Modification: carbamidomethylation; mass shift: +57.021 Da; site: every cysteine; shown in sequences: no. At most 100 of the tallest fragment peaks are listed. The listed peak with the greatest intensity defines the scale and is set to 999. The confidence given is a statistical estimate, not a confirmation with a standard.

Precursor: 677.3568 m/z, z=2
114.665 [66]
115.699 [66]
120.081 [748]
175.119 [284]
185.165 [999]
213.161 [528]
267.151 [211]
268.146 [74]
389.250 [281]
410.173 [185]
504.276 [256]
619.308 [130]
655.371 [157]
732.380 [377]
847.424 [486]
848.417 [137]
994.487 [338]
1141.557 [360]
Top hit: IVFFDIDDTLR
P(correct): 0.99
Monoisotopic mass: 1352.6976 Da
Cleavages seen: 8 of 10
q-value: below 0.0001
Source protein: peptidylprolyl isomerase (SPD_1367, A0A0H2ZLJ0)
Location: 14-24
Observed mass: 1352.699 Da
Peaks accounted for: 185.165 a(2), 120.081 Imm-F, 213.161 b(2), 847.424 y(7), 732.380 y(6), 1141.557 y(9), 994.487 y(8), 175.119 y(1), 389.250 y(3), 504.276 y(4), 410.173 int(FFD), 619.308 y(5)

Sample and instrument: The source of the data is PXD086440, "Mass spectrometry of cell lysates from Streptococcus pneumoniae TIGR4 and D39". The study's record names Streptococcus pneumoniae TIGR4 and Streptococcus pneumoniae D39. Conditions of this sample: strain: D39; genotype: wild type; material: cell lysate; extract: size-exclusion fractions 4-5, >10 kDa, SDS-PAGE band. Peptides were generated by digestion with trypsin. Source instrument: Q Exactive HF.